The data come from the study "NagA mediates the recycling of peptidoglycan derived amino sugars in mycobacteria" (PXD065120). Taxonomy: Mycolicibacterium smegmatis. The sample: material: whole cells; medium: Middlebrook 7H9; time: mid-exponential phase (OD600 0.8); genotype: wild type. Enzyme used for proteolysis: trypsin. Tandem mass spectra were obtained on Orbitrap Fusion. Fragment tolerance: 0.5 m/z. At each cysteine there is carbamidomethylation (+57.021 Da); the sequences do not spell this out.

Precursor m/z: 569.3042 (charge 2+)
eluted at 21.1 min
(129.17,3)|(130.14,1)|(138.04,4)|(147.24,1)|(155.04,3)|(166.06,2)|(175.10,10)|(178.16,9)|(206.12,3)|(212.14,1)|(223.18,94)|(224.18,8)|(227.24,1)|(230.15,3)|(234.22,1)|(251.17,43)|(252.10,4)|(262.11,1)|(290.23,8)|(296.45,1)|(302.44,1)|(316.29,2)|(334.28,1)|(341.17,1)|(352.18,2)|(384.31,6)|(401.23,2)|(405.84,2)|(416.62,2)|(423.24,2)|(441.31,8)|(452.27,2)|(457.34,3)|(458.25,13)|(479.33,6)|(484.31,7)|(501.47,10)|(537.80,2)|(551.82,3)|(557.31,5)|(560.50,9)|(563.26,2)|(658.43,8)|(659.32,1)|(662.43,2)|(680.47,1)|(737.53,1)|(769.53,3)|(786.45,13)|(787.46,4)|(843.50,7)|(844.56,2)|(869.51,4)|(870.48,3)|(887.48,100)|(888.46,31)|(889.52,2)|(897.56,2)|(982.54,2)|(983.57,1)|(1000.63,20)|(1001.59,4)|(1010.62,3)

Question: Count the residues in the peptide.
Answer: It contains 10 residues.

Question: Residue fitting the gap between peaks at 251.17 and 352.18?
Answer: For a gap of 101.01, the match is threonine (T), with residue mass 101.05.

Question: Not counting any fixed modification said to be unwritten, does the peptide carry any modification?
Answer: Nope.

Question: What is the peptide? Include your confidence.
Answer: HITQTVGPER, very strong, 99%

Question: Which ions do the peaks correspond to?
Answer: 175.10 is y1, 401.23 is y3, 458.25 is y4, 557.31 is y5, 658.43 is y6, 786.45 is y7, 887.48 is y8, 1000.63 is y9, 251.17 is b2, 352.18 is b3, 384.31 is y3-NH3, 441.31 is y4-NH3, 769.53 is y7-NH3, 869.51 is y8-H2O, 982.54 is y9-H2O, 223.18 is a2, 560.50 is precursor-H2O++, 659.32 is y6 13C, 787.46 is y7 13C, 888.46 is y8 13C, 1001.59 is y9 13C

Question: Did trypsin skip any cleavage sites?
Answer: No, none.

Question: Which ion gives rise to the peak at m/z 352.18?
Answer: That's b3 at m/z 352.18, in other words the first 3 residues (HIT), charge 1+.